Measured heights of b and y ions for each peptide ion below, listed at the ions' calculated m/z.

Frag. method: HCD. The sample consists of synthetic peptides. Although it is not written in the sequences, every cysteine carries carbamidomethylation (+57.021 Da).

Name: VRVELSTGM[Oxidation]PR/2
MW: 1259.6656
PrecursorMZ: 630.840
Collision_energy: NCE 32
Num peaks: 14
175.119 759 y1
256.177 611 b2
272.172 629 y2
355.245 130 b3
476.229 111 y4
484.288 684 b4
597.372 185 b5
664.308 555 y6
684.404 204 b6
777.392 555 y7
785.452 204 b7
906.435 444 y8
989.508 999 b9
1005.503 777 y9

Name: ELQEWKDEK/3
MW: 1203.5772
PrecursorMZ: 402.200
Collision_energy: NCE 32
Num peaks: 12
147.113 493 y1
243.134 39 b2
260.142 52 y4^2
276.155 999 y2
353.182 363 y5^2
391.182 649 y3
417.703 26 y6^2
465.222 26 b7^2
481.733 26 y7^2
519.277 454 y4
538.275 13 y8^2
834.399 65 y6

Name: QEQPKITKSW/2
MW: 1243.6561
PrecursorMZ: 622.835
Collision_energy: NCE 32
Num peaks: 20
205.097 629 y1
258.108 490 b2
292.129 999 y2
386.167 380 b3
420.224 280 y3
430.255 270 y7^2
477.274 40 b8^2
520.790 180 b9^2
521.272 400 y4
558.806 30 y9^2
611.315 30 b5
634.356 170 y5
724.399 120 b6
762.451 140 y6
825.446 140 b7
859.504 919 y7
953.541 100 b8
987.562 120 y8
1040.573 60 b9
1116.605 40 y9

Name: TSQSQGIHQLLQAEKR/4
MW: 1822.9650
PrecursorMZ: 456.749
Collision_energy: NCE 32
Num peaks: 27
152.111 20 y2^2
175.119 470 y1
189.087 450 b2
252.150 70 y4^2
303.214 599 y2
316.180 70 y5^2
372.722 90 y6^2
374.884 130 y9^3
412.579 10 y10^3
420.204 20 b8^2
429.264 360 y7^2
431.586 90 y11^3
432.257 310 y3
493.293 140 y8^2
503.294 999 y4
561.823 679 y9^2
574.980 30 y15^3
618.365 90 y10^2
631.352 999 y5
646.875 639 y11^2
661.347 20 b12^2
710.905 50 y12^2
744.436 519 y6
754.421 599 y13^2
857.520 330 y7
985.579 250 y8
1122.638 80 y9

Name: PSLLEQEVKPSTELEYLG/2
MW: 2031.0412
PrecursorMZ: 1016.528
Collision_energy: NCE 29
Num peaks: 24
185.092 180 b2
189.123 130 y2
298.176 519 b3
352.187 120 y3
411.260 350 b4
481.229 50 y4
540.303 380 b5
668.361 290 b6
719.875 200 b13^2
776.417 270 b14^2
797.404 599 b7
840.938 899 b15^2
896.472 999 b8
922.470 619 b16^2
979.012 140 b17^2
1008.488 330 y9
1024.567 390 b9
1136.583 220 y10
1208.652 50 b11
1235.652 60 y11
1438.742 70 b13
1551.826 100 b14
1621.796 70 y14
1680.869 130 b15

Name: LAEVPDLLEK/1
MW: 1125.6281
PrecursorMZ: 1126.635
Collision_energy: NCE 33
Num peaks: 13
185.128 130 b2
276.155 70 y2
314.171 360 b3
389.239 100 y3
413.239 100 b4
502.324 240 y4
510.292 50 b5
625.319 30 b6
714.403 999 y6
738.403 90 b7
813.472 130 y7
851.487 70 b8
942.514 50 y8